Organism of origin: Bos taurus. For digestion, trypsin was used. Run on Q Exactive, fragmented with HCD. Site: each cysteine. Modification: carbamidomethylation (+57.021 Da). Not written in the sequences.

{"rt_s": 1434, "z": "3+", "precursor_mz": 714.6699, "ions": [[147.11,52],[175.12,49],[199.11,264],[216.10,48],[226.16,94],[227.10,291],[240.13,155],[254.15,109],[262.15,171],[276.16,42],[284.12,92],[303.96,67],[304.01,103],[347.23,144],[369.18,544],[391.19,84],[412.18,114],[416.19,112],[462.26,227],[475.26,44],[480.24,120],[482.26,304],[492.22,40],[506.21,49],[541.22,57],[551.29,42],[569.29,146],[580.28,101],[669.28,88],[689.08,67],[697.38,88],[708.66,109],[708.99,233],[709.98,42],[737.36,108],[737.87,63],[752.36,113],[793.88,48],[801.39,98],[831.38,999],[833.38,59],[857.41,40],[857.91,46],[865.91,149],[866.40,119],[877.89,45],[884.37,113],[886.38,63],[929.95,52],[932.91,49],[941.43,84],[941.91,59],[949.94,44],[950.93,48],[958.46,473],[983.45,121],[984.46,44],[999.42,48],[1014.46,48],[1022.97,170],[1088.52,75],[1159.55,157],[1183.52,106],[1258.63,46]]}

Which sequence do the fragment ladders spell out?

The precursor appears at m/z 714.6699 with charge 3+; its neutral mass is 2140.988 Da.

y series, reading in from the C-terminus, initial value water plus a proton (19.018):
y1 175.12: +156.10 = R
y2 262.15: +87.03 = S
y3 391.19: +129.04 = E
y4 506.21: +115.02 = D
y 831.38: +325.17 = a stretch of undetermined residues
y 1088.52: +257.14 = maybe E + K, or R + T; order not shown
y 1159.55: +71.03 = A
y 1258.63: +99.08 = V
From the last y ion to the intact peptide (MH+): 883.37 = a stretch of undetermined residues

The b ions, taken from the N-terminus, build up from a proton (1.007):
b2 227.10: +226.09 = maybe E + P; order not shown
b3 284.12: +57.02 = G
b4 412.18: +128.06 = Q
b5 541.22: +129.04 = E
b6 669.28: +128.06 = Q
b8 884.37: +215.09 = maybe N + T, or Q + S; order not shown
b9 983.45: +99.08 = V
b11 1183.52: +200.07 = maybe A + E; order not shown

From b 1183.52, y 1088.52 and the neutral mass: 129.04 = E
From b 1183.52, y 831.38 and the neutral mass: 128.10 = K

That gives [gap 226.09]GQEQ[gap 215.09]VAEK[gap 325.17]DESR; these steps do not settle the rest.

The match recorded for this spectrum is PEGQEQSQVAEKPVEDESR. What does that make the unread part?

226.09 = PE (calculated 226.095)
215.09 = SQ (calculated 215.091)
325.17 = PVE (calculated 325.164)
Calculated mass 2140.987 Da; observed 2140.988 Da.

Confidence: firm
Interpreted peaks: 175.12: y1, 199.11: a2, 216.10: int(QS), 226.16: int(KP), 227.10: b2, 262.15: y2, 284.12: b3, 391.19: y3, 412.18: b4, 416.19: y7 2+, 480.24: y8 2+, 506.21: y4, 541.22: b5, 580.28: y10 2+, 669.28: b6, 708.66: precursor-H2O 3+, 708.99: precursor-NH3 3+, 737.36: y13 2+, 801.39: y14 2+, 831.38: y7, 857.41: y15-NH3 2+, 857.91: y15-NH3 2+ isotope, 865.91: y15 2+, 884.37: b8, 929.95: y16 2+, 949.94: y17-NH3 2+, 958.46: y17 2+, 983.45: b9, 1014.46: y18-NH3 2+, 1022.97: y18 2+, 1088.52: y9, 1159.55: y10, 1183.52: b11, 1258.63: y11